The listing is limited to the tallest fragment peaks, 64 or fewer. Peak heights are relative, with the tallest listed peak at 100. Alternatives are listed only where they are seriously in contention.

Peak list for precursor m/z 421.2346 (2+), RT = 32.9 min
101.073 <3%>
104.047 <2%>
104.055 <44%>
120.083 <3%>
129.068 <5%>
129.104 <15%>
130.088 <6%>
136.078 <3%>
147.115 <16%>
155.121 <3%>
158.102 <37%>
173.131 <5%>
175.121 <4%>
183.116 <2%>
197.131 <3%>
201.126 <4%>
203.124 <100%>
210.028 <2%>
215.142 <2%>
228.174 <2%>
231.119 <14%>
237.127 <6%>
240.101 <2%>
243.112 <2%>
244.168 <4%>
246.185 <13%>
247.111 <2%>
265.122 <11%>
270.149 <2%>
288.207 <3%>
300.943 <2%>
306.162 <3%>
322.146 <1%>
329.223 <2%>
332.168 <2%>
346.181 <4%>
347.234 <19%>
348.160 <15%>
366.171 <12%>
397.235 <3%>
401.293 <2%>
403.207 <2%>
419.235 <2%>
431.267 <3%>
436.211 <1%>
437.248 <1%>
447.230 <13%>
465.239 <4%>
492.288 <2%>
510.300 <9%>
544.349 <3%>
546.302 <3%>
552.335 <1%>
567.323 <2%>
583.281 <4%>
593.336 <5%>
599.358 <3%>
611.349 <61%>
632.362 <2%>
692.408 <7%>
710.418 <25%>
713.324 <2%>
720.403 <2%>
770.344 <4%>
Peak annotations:
104.055: imm(M)
129.104: y1-18
130.088: y1-17
136.078: imm(Y)
147.115: y1
173.131: VT-28 internal
183.116: VT-18 internal
201.126: VT internal
203.124: a2
228.174: y2-18
231.119: b2
237.127: TY-28 internal
246.185: y2
247.111: TY-18 internal
265.122: TY internal
329.223: y3-18
332.168: b3
347.234: y3
348.160: TYT-18 internal
366.171: TYT internal
465.239: VTYT internal
492.288: y4-18
510.300: y4
593.336: y5-18
611.349: y5
692.408: y6-18
710.418: y6
Putative peptide: MVTYTVK
Confidence: secure, 99%
Molecular formula: C38H64N8O11S; Intensity explained: 75%; Backbone bonds with an ion: 6 of 6; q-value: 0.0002; Residues the ladder does not order: none

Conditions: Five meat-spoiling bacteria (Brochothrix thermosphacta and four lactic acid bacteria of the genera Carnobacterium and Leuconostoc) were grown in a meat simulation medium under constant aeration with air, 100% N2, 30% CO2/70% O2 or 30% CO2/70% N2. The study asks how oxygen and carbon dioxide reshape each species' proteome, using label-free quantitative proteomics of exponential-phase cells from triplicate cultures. Experimental condition: material: bacterial cells; medium: meat simulation medium; time: exponential growth phase. Peptides were produced with trypsin as the protease. How were the spectra acquired? On Q Exactive HF-X, using HCD.